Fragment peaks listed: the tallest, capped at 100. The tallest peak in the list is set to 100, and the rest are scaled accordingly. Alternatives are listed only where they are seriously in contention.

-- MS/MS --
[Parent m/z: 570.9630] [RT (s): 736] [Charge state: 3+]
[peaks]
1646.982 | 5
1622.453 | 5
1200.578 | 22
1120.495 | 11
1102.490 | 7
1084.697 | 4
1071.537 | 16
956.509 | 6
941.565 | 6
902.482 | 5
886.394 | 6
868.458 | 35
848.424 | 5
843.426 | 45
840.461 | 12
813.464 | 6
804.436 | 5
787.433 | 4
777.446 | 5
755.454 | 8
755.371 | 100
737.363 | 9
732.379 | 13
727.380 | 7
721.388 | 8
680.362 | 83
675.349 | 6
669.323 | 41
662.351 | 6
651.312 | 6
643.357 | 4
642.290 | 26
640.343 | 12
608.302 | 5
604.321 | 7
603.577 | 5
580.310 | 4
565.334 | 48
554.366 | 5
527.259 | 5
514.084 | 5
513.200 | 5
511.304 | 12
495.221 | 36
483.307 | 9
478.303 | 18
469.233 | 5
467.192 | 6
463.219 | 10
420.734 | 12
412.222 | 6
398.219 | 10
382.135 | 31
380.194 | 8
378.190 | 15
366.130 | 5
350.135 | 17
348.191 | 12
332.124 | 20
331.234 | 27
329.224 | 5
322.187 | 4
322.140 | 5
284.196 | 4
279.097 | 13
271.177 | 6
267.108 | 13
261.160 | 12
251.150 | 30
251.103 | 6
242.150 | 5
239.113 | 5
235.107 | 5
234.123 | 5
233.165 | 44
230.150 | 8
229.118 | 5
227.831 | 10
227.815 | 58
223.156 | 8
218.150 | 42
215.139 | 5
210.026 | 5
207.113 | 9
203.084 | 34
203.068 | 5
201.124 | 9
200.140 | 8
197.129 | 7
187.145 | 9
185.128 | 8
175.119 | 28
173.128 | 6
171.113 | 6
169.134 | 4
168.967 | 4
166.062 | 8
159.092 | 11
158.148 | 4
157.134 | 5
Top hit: LFLHEDIYDSFLAK
Probability: 0.99
Alternative assignments: nothing close
Modified residues: none
Formula: C82H119N17O23
Theoretical neutral mass: 1709.8665 Da
Mass error: +0.4 ppm
Explained intensity: 67%
Backbone bonds with an ion: 11 of 13
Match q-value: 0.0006
Order not shown by the fragments: L1-F2, A13-K14
Fragment ions:
* 218.150 = y2
* 331.234 = y3
* 478.303 = y4
* 565.334 = y5
* 680.362 = y6
* 843.426 = y7
* 956.509 = y8
* 1071.537 = y9
* 1200.578 = y10
* 669.323 = y11(2+)
* 261.160 = b2
* 511.304 = b4
* 640.343 = b5
* 755.371 = b6
* 378.190 = b6(2+)
* 868.458 = b7
* 200.140 = y2-H2O
* 201.124 = y2-NH3
* 662.351 = y6-H2O
* 737.363 = b6-H2O
* 233.165 = a2
* 483.307 = a4
* 727.380 = a6
* 840.461 = a7
* 157.134 = internal-LA-CO
* 185.128 = internal-LA
* 203.068 = internal-DS
* 207.113 = internal-SF-CO
* 223.156 = internal-LH-CO
* 229.118 = internal-DI
* 235.107 = internal-SF
* 239.113 = internal-HE-CO
* 251.103 = internal-YD-CO
* 251.150 = internal-LH
* 267.108 = internal-HE
* 279.097 = internal-YD
* 332.124 = internal-DSF-H2O
* 348.191 = internal-SFL
* 350.135 = internal-DSF
* 366.130 = internal-YDS
* 380.194 = internal-LHE
* 382.135 = internal-HED
* 398.219 = internal-FLH
* 463.219 = internal-DSFL
* 495.221 = internal-LHED
* 513.200 = internal-YDSF
* 527.259 = internal-FLHE

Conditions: Conditions of this sample: material: bacterial colonies isolated from retail chicken meat; medium: selective agar, microaerobic, 37 °C; extract: whole-cell lysate, in-gel trypsin digest. The digest was prepared with trypsin. Acquired on Orbitrap Exploris 240.